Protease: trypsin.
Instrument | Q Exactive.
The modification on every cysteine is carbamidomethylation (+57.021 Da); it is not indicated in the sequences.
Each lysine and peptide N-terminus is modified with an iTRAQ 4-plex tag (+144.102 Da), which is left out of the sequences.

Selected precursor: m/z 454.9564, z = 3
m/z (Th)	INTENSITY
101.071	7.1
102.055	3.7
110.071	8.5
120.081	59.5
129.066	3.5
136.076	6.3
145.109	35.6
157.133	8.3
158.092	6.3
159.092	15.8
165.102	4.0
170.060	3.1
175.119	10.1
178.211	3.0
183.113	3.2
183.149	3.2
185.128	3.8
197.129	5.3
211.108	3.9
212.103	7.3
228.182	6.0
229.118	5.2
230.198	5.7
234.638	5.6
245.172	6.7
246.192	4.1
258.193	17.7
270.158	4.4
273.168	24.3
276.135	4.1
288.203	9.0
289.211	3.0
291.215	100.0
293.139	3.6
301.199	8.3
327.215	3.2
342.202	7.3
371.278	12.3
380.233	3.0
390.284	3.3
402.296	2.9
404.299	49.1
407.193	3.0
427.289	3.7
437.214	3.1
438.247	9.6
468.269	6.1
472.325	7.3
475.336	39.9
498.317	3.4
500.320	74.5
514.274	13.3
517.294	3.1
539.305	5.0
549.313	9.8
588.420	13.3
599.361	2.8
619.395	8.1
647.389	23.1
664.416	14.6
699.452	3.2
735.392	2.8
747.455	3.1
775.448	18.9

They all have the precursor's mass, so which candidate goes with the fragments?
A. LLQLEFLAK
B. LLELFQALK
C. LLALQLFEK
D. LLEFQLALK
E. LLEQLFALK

The answer is LLEFQLALK, option D. The b and y ion matches total 4 for A, 6 for B, 3 for C, 9 for D and 6 for E.

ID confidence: very high
Peak labels: {"101.071": "immonium Q", "102.055": "immonium E", "120.081": "immonium F", "145.109": "intact tag", "157.133": "int. LA-CO", "185.128": "int. LA", "230.198": "a1", "258.193": "b1", "276.135": "int. FQ", "291.215": "y1", "371.278": "b2", "404.299": "y2", "472.325": "a3", "475.336": "y3", "500.320": "b3", "588.420": "y4", "619.395": "a4", "647.389": "b4", "699.452": "y5-NH3", "747.455": "a5", "775.448": "b5"}